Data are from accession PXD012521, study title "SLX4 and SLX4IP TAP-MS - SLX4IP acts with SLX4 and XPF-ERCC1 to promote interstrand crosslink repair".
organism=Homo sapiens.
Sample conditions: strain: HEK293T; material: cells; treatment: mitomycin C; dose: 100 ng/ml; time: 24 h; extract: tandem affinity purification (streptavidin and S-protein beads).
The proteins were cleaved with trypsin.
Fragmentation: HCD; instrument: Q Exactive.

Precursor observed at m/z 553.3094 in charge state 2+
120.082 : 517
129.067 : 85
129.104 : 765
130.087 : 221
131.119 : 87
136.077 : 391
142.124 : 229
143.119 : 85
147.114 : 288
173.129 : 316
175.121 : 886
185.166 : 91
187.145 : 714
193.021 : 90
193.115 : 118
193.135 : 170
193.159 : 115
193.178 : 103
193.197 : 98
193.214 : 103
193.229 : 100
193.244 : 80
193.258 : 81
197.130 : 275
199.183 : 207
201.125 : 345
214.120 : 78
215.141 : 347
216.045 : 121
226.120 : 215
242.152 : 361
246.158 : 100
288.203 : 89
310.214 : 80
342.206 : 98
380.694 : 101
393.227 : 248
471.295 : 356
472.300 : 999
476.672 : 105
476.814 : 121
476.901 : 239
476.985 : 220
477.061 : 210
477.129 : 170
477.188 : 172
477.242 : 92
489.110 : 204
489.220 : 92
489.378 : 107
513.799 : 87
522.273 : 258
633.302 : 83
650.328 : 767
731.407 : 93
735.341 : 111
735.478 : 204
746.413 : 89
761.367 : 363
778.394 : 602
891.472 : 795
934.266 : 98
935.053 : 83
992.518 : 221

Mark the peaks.
- 175.12: y1 +R
- 246.16: y2 +A
- 393.23: y3 +F
- 522.27: y4 +E
- 650.33: y5 +Q
- 778.39: y6 +Q
- 891.47: y7 +L
- 992.52: y8 +T
- 215.14: b2 +LT
- 633.30: y5-NH3
- 761.37: y6-NH3
- 380.69: y6-H2O++
- 197.13: b2-H2O
- 310.21: b3-H2O
- 187.15: a2
- 242.15: int LQ
- 120.08: Imm-F

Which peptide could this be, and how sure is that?
#1 LTLQQEFAR (confidence 0.99)

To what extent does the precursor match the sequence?
Computed m/z 553.3037, giving +10.4 ppm error.

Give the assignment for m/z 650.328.
m/z 650.328 is identified as y5, representing the last 5 residues (QEFAR), charge 1+.